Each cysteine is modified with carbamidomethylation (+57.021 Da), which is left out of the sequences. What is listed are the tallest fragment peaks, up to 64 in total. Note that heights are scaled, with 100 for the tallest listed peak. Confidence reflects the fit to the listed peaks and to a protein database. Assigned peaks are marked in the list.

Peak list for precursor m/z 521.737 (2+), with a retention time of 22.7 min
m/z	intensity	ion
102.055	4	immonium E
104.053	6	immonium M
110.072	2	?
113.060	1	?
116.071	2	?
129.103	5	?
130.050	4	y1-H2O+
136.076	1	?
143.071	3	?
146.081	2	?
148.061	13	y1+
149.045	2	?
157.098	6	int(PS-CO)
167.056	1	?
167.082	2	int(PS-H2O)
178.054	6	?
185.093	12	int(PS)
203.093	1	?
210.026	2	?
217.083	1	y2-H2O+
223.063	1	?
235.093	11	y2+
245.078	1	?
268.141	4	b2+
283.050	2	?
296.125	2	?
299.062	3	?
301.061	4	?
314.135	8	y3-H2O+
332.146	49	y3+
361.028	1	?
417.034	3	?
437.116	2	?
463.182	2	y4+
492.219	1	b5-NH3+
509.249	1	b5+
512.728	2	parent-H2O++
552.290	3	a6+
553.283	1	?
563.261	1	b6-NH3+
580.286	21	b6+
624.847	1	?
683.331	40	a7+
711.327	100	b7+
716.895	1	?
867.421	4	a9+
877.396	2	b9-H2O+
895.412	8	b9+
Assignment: [Gln->pyro-Glu]-QRPSGAMPSE
ID confidence: confident, 99%
Mods: cyclisation to pyroglutamate on the N-terminus; Theoretical neutral mass: 1041.4549 Da; Matched intensity: 86%; Bond coverage: 6 of 9; Protein's organism: Homo sapiens

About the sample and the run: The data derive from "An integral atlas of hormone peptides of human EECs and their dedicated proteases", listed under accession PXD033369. The biological source of the sample is Homo sapiens. Conditions of this sample: genotype: wild type. Enzyme: none (no digestion step). Run on Orbitrap Exploris 480.